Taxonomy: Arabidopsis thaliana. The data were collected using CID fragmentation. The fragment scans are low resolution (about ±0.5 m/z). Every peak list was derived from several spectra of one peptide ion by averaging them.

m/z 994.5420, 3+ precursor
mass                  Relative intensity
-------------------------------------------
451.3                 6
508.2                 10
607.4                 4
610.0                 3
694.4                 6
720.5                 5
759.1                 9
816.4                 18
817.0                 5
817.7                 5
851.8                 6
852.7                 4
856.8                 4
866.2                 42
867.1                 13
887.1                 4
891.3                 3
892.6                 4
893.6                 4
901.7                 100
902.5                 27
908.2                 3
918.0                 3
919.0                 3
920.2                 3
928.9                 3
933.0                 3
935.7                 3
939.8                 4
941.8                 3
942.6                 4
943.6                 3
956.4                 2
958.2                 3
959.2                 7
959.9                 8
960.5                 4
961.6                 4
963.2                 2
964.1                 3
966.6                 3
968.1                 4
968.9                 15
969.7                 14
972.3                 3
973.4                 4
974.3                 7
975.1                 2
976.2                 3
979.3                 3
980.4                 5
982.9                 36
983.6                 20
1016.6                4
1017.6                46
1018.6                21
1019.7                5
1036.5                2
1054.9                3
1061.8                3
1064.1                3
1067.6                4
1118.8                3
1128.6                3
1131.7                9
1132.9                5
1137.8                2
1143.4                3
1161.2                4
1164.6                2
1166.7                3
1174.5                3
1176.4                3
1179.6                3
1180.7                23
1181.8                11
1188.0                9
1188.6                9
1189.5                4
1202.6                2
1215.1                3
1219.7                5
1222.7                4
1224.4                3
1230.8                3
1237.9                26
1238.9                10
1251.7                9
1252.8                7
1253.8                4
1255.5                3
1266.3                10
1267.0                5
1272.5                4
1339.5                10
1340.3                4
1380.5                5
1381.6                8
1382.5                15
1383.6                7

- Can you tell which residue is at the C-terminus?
  Residue: lysine (K).

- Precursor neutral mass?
  First m/z − 1.00728, then × 3: 2980.604 Da.

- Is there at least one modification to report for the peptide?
  Yes, the peptide bears an iTRAQ 8-plex tag on the N-terminus and an iTRAQ 8-plex tag on K22.

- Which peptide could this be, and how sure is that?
  [iTRAQ8plex]-TLTSVHEAMLEDVAYPAEIVGK[iTRAQ8plex] [99%]

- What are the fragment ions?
  451.3: y1; 508.2: y2; 607.4: y3; 720.5: y4; 759.1: b11++; 816.4: b12++; 866.2: b13++; 901.7: b14++; 982.9: b15++; 1017.6: y7; 1018.6: y7 iso1; 1131.7: b18++; 1180.7: y8; 1188.0: b19++; 1237.9: b20++; 1251.7: y9; 1252.8: y9 iso1; 1266.3: b21++

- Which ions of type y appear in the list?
  y1, y2, y3, y4, y7, y8 and y9.

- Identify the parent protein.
  Small ribosomal subunit protein eS7y (RPS7B, Q9M885), residues 118 to 139.

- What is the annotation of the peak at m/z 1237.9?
  Ion: b20++. m/z: 1237.9. Corresponds to the first 20 residues (TLTSVHEAMLEDVAYPAEIV), charge 2+.

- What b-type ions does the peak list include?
  b11, b12, b13, b14, b15, b18, b19, b20 and b21.